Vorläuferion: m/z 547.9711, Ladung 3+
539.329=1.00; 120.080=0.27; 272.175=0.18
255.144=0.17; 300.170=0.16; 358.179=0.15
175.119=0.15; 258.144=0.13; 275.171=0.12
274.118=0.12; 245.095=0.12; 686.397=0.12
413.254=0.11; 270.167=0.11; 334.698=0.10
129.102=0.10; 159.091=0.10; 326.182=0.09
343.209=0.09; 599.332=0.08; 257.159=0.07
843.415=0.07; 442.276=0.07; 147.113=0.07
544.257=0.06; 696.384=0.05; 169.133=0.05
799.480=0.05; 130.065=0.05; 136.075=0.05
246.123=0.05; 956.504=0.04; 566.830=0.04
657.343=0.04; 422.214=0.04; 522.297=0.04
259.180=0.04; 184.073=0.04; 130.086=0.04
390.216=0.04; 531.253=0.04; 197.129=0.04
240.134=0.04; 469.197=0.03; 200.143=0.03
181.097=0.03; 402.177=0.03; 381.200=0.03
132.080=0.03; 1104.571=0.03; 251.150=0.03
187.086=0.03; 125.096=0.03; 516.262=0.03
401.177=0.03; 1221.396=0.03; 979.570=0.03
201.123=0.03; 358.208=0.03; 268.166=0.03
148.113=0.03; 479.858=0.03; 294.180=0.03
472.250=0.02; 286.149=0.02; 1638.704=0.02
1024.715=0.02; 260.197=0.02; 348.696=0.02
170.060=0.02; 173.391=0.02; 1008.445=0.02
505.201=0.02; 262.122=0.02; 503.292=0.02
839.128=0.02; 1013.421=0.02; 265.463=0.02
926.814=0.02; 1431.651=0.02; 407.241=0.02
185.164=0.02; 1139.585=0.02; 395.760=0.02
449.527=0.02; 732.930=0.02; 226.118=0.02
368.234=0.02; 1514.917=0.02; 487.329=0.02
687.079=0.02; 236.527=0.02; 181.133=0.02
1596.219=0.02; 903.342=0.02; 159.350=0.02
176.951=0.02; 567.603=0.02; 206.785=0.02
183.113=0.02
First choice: WLLWPM[Oxidation]LFPVAPR
Confidence: near certain
Modifications: oxidation on M6
Chemical formula: C83H120N18O15S
Error: +0.8 ppm
Intensity explained: 54%
Protein match: Helicase MOV-10 (MOV10, Q9HCE1)
Location: 467-479
Organism: Homo sapiens
Precursor neutral mass: 1640.891 Da
Annotated peaks: 120.080 -> imm F | 159.091 -> imm W | 169.133 -> PV-CO internal | 175.119 -> y1 | 197.129 -> PV internal | 245.095 -> PM[Oxidation] internal | 255.144 -> y2-NH3 | 268.166 -> PVA internal | 270.167 -> y5^2 | 300.170 -> b2 | 326.182 -> y3-NH3 | 343.209 -> y3 | 358.179 -> PM[Oxidation]L internal | 413.254 -> b3 | 442.276 -> y4 | 539.329 -> y5 | 544.257 -> LWPM[Oxidation] internal | 599.332 -> b4 | 686.397 -> y6 | 696.384 -> b5 | 799.480 -> y7 | 843.415 -> b6 | 956.504 -> b7 | 979.570 -> y9-CH4SO

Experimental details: The sample derives from Homo sapiens. Sample conditions: clinical group: histologically normal; time: fetal; material: testis; extract: basic reversed-phase peptide fractionation; method: basic reversed-phase fractionation, LTQ Orbitrap Elite; fraction: 07. The digest was prepared with trypsin. Fragmented using HCD.